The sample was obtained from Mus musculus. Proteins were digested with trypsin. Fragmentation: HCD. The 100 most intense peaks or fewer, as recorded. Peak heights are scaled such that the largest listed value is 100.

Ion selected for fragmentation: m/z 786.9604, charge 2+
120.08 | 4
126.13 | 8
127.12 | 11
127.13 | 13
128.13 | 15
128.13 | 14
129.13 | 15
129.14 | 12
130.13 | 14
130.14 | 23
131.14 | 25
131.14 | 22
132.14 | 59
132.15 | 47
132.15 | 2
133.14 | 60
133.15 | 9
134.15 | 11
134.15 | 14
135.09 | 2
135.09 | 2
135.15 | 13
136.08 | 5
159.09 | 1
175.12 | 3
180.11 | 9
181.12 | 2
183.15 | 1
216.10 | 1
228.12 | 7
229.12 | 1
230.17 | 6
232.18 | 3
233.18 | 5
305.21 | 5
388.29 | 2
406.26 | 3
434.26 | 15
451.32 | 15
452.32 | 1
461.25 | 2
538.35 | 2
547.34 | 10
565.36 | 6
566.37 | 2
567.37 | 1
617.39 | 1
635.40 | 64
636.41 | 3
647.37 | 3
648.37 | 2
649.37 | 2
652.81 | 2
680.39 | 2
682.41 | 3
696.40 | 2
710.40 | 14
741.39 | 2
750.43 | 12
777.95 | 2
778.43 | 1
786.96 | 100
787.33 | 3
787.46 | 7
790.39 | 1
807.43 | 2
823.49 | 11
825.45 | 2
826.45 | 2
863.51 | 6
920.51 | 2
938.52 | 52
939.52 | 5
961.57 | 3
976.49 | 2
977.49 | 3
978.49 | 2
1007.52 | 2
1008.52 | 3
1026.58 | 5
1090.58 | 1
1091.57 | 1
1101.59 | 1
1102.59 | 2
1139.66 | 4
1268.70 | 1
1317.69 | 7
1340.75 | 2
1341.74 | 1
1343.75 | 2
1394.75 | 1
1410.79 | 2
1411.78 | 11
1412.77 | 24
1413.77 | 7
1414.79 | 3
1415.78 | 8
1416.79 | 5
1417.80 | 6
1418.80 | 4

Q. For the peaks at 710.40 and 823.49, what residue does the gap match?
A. The gap comes to 113.09. The residue that fits is leucine or isoleucine (L/I), residue mass 113.08.

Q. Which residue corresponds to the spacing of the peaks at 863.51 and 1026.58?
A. The residue matching the gap of 163.07 is tyrosine (Y), residue mass 163.06.

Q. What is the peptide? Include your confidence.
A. [+304.2071]-ELYIDPSK[+304.2071]
Estimated confidence: almost certain
Other candidates: none in contention

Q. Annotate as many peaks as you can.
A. reporter 126.13 | reporter 127.12 | reporter 127.13 | reporter 128.13 | reporter 128.13 | reporter 129.13 | reporter 129.14 | reporter 130.13 | reporter 130.14 | reporter 131.14 | reporter 131.14 | reporter 132.14 | reporter 132.15 | reporter 132.15 | reporter 133.14 | reporter 133.15 | reporter 134.15 | reporter 134.15 | reporter 135.15 | immonium Y 136.08 | int ID 229.12 | tag ion 305.21 | a1 406.26 | b1 434.26 | y1 451.32 | y1 isotope 452.32 | y2 538.35 | b2 547.34 | y3-H2O 617.39 | y3 635.40 | y3 isotope 636.41 | a3 682.41 | b3 710.40 | y4 750.43 | precursor-H2O^2 777.95 | precursor^2 786.96 | precursor^2 isotope 787.46 | b4 823.49 | y5 863.51 | b5-H2O 920.51 | b5 938.52 | b5 isotope 939.52 | y6 1026.58 | y7 1139.66